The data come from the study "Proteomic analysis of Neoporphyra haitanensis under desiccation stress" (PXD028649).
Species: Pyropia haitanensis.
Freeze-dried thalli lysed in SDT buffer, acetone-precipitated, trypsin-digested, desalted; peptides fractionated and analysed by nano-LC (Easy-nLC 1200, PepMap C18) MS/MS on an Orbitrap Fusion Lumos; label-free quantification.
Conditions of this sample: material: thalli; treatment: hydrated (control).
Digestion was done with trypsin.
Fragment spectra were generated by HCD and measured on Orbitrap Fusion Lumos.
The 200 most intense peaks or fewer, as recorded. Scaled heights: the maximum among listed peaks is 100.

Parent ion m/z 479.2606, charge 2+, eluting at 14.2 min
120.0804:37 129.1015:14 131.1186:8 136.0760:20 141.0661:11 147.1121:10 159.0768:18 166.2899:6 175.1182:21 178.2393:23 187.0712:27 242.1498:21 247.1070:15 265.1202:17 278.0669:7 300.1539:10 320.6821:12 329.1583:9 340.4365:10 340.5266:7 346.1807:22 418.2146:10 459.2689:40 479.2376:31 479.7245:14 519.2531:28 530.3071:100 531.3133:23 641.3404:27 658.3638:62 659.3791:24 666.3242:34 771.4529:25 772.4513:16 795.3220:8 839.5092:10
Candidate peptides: {"GELQAINGR": "high, 99%"}
Elemental formula: C39H68N14O14
Calculated mass: 956.5039 Da
Precursor error: +2.8 ppm
Bonds covered: 6 of 8
Peptide ends: one end was not made by the enzyme
Order taken from the database: G1-E2, N7-G8
Labelled peaks:
175.12 → y(1)
346.18 → y(3)
459.27 → y(4)
530.31 → y(5)
658.36 → y(6)
771.45 → y(7)
187.07 → b(2)
300.15 → b(3)
329.16 → y(3)-17
641.34 → y(6)-17
159.08 → a(2)
242.15 → int. LQ
531.31 → y(5) iso1
772.45 → y(7) iso1